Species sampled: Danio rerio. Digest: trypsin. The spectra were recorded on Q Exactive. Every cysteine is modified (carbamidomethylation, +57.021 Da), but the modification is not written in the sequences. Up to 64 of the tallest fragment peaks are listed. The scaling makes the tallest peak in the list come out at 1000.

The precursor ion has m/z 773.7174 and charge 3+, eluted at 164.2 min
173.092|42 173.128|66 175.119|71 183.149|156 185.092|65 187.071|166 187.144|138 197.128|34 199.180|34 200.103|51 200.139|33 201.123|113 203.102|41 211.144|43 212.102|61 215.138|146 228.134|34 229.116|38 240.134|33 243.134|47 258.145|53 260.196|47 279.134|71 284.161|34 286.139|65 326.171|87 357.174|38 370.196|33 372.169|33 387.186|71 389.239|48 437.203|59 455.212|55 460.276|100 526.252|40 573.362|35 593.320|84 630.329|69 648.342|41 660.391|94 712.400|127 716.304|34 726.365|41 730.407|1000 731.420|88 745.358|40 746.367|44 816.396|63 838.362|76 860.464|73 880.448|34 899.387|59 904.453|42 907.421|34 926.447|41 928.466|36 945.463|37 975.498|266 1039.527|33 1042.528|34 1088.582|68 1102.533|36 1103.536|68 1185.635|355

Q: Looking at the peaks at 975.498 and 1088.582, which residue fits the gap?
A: The spacing of 113.084 matches leucine or isoleucine (L/I), whose residue mass is 113.084.

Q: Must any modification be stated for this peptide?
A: No, none to report.

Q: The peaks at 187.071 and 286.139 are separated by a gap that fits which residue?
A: A residue mass of 99.068, that of valine (V), matches the observed gap of 99.068.

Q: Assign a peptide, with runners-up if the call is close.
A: GEVTCSVTTAQPLDEASLAELK
Confidence: near certain, 99%

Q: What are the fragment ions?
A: 260.196 = y2, 389.239 = y3, 460.276 = y4, 573.362 = y5, 660.391 = y6, 860.464 = y8, 975.498 = y9, 1088.582 = y10, 1185.635 = y11, 593.320 = y11(2+), 187.071 = b2, 286.139 = b3, 387.186 = b4, 648.342 = y12-18(2+), 258.145 = a3, 326.171 = internal PLD, 455.212 = internal PLDE, 526.252 = internal PLDEA

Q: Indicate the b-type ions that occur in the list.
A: b2, b3 and b4.

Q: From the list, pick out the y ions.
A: y2, y3, y4, y5, y6, y8, y9, y10 and y11.